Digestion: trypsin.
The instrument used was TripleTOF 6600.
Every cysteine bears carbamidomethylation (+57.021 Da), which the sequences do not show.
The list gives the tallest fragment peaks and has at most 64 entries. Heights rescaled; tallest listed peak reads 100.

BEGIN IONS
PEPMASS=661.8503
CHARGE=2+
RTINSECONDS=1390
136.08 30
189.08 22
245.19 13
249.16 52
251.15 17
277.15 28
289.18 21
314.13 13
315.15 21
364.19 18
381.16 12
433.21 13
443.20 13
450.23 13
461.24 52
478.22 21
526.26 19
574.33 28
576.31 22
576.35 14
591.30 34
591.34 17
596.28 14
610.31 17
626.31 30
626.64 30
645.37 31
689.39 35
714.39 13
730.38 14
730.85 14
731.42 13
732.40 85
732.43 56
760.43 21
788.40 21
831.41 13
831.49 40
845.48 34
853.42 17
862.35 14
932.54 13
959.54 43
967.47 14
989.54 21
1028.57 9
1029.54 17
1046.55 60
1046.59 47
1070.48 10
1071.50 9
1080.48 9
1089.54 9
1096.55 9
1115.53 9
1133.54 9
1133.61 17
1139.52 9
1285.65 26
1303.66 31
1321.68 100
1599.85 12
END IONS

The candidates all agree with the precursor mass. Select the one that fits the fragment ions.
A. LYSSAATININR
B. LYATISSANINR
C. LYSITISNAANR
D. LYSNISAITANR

D fits best. Matched b and y ion counts: 4 for A, 2 for B, 4 for C and 10 for D.

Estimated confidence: 0.90
Ion assignments:
732.40,y7
1046.55,y10
461.24,y4
249.16,a2
959.54,y9
845.48,y8
645.37,y6
277.15,b2
574.33,y5
478.22,b4
364.19,b3
1029.54,y10-NH3
714.39,y7-H2O